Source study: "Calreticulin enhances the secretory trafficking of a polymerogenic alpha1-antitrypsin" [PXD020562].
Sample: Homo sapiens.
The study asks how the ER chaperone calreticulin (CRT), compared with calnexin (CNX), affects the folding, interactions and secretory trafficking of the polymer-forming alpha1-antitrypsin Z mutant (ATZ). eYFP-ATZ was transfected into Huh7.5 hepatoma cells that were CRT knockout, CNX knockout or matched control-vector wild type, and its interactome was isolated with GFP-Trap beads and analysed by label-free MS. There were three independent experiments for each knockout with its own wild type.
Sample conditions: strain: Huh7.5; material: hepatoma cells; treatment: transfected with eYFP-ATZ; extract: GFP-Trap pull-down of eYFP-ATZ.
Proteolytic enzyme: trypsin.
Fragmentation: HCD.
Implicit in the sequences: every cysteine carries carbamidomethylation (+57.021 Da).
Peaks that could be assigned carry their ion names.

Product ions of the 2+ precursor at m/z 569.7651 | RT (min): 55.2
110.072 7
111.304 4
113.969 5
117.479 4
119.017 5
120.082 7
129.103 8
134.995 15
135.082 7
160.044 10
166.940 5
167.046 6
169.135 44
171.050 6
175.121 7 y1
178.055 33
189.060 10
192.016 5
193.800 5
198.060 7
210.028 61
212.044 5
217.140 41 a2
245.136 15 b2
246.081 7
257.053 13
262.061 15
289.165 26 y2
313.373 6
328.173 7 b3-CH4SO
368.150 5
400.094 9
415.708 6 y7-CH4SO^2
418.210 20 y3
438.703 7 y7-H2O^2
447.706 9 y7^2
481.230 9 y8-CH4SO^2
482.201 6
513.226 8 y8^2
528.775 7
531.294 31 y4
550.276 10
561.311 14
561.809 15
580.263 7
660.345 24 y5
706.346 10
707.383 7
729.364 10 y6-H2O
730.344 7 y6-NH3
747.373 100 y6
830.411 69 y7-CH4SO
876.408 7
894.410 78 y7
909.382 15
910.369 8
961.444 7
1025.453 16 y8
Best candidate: LMM[+15.9949]SELENR - 0.99
Bond coverage: 8 of 8
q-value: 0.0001
Protein: Adenylate kinase 4, mitochondrial (AK4, P27144)
Species: Homo sapiens
Precursor neutral mass: 1137.516 Da
Stretches of unproven order: none